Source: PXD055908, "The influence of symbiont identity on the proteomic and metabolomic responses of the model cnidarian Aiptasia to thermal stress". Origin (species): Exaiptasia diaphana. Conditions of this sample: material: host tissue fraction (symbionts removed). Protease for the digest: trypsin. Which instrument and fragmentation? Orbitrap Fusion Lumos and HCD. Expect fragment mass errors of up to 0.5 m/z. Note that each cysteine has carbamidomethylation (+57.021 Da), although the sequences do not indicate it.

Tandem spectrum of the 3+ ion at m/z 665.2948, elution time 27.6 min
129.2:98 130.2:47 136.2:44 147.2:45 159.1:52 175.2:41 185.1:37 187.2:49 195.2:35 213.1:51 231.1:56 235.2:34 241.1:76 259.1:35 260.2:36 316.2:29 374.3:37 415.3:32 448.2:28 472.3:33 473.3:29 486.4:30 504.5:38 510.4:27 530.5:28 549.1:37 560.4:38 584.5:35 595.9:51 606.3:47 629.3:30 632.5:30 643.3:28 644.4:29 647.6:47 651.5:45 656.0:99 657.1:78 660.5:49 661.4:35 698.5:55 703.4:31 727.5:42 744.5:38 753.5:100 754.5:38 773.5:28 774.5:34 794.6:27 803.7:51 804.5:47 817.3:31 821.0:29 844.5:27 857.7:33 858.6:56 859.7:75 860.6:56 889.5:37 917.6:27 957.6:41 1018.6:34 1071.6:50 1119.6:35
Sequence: EEETGEEATEDAAKKDEL (0.99)
Mods: none
Intensity explained: 24%
Cleavages seen: 12 of 17
Species: Exaiptasia diaphana
Order not shown by the fragments: G5-E6, K15-L18
What each peak is: {"231.1": "a2", "259.1": "b2", "504.5": "y4", "530.5": "y15-H2O+++", "560.4": "y10++", "595.9": "y11++", "632.5": "y5", "660.5": "y12++", "703.4": "y6", "753.5": "y14++", "774.5": "y7", "803.7": "y15++", "889.5": "y8", "1018.6": "y9", "1119.6": "y10"}